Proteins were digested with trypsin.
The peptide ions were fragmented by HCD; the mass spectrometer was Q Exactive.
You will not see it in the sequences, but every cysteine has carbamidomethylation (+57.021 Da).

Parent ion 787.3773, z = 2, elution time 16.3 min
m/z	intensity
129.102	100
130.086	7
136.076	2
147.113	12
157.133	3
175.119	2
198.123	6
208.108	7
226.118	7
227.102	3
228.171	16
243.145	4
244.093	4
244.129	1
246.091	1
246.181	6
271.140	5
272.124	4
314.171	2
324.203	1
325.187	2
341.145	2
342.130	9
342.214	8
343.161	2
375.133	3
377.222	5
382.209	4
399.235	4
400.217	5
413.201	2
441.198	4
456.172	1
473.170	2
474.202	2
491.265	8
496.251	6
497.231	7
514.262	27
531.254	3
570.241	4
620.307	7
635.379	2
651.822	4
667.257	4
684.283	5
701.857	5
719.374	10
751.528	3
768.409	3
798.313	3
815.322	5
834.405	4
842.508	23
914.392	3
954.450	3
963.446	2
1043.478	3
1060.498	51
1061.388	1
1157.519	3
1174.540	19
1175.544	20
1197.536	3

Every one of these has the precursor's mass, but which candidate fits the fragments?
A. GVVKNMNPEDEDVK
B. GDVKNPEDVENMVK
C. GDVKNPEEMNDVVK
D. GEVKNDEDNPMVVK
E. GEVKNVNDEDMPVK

B
Matched b and y ion counts: 2 for A, 16 for B, 10 for C, 2 for D and 3 for E.

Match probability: 90%
Identified fragments:
147.11 → y1
246.18 → y2
377.22 → y3
491.27 → y4
620.31 → y5
719.37 → y6
834.41 → y7
963.45 → y8
1060.50 → y9
1174.54 → y10
651.82 → y11^2+
272.12 → b3
400.22 → b4
514.26 → b5
954.45 → b9
1197.54 → b11
129.10 → y1-H2O
130.09 → y1-NH3
228.17 → y2-H2O
1043.48 → y9-NH3
1157.52 → y10-NH3
382.21 → b4-H2O
496.25 → b5-H2O
497.23 → b5-NH3
244.13 → a3
227.10 → internal-PE
243.15 → internal-KN
244.09 → internal-EN
246.09 → internal-NM
341.15 → internal-NPE
342.13 → internal-PED
342.21 → internal-VKN
343.16 → internal-VEN
375.13 → internal-ENM
441.20 → internal-PEDV
456.17 → internal-NPED
474.20 → internal-VENM
570.24 → internal-PEDVE
684.28 → internal-PEDVEN
1175.54 → y10 isotope